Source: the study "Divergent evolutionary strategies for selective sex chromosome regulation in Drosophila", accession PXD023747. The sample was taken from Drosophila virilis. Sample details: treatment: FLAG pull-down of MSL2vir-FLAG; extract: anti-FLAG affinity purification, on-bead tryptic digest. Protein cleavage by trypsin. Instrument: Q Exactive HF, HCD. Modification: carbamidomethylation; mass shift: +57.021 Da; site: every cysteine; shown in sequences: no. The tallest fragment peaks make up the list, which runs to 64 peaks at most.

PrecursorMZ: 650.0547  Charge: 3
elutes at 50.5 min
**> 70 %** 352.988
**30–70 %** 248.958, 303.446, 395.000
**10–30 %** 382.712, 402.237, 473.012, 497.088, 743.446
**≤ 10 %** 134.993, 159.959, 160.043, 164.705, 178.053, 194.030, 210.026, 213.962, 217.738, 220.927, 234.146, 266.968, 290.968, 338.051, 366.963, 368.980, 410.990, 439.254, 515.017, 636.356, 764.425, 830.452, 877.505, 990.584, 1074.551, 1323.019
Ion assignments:
m/z 234.146: y2
m/z 402.237: y4
m/z 830.452: y8
m/z 636.356: b6
m/z 764.425: b7
m/z 382.712: b7++
m/z 877.505: b8
m/z 439.254: b8++
m/z 990.584: b9
Matches:
- ARAHSIQIIKVESIPASK (90%)
Chemical formula: C86H150N26O25
Calculated monoisotopic mass: 1947.1265 Da
Explained intensity: 18%
Bonds covered: 7 of 17
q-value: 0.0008
Source protein: 60S ribosomal protein L18a (Dvir\GJ20900, B4LQ31)
Residues: 119-136